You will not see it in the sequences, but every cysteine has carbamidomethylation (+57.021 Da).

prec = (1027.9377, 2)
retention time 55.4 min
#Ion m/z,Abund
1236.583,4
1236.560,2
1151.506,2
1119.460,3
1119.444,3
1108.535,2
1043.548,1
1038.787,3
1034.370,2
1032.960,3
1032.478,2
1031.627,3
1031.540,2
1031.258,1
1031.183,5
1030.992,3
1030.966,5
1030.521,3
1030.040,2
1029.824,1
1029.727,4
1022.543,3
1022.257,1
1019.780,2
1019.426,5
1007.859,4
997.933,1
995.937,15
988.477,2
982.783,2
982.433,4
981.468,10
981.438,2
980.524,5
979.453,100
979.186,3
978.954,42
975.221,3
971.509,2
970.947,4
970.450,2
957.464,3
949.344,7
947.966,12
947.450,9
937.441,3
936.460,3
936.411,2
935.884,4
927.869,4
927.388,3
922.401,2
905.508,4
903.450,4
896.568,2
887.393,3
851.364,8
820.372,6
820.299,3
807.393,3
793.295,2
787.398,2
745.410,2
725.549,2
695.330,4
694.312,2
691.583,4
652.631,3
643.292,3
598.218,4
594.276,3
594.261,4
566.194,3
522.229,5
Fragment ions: {"y4": 522.229, "y6": 694.312, "y7": 807.393, "b7": 820.299, "b8-98": 851.364, "b9-98": 922.401, "y16^2+": 935.884, "b8": 949.344, "y9-64": 971.509, "precursor-98^2+": 978.954, "precursor-64^2+": 995.937, "precursor-17^2+": 1019.426, "b10": 1119.460}
Leading candidate: IAS[Phospho]EMAHEAVELTAAEM[Oxidation]R - toss-up
Precursor neutral mass: 2053.861 Da

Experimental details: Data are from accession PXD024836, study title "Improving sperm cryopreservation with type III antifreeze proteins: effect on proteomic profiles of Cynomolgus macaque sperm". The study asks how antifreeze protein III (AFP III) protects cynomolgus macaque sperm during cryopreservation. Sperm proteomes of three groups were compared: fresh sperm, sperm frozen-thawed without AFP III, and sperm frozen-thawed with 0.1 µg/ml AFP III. Conditions of this sample: organism: Macaca fascicularis; material: sperm. The peptides come from proteins digested with trypsin. Tandem mass spectra were obtained on timsTOF Pro.